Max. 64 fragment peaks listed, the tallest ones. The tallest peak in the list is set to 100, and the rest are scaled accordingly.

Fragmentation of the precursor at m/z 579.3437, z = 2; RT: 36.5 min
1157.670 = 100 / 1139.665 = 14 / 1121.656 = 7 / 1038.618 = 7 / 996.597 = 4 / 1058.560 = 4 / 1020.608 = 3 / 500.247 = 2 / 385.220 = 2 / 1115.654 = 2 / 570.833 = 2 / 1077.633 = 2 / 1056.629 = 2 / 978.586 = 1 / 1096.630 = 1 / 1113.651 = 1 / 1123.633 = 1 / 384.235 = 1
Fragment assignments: b3 = 385.220 | b4 = 500.247 | b8 = 1038.618 | b8-H2O = 1020.608 | p-NH3 2+ = 570.833 | p = 1157.670
Sequence: RLDDRIIRT (confidence 90%)
Modifications: none
Molecular formula: C48H88N18O15
Error: +4.5 ppm
Cleavages seen: 3 of 8
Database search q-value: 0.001
Organism: Homo sapiens
Order taken from the database: R1-D3, R5-R8

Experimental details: This one is from Homo sapiens. Recorded for this sample: run type: fraction series; strain: SK-N-MC expressing HLA-A*02:01; material: cells; health: Ewing sarcoma; treatment: untreated; extract: HLA class I peptides (bb7.2 immunoprecipitation); fraction: 5. The analysis was done without digesting the sample with a protease. Run on Orbitrap Fusion.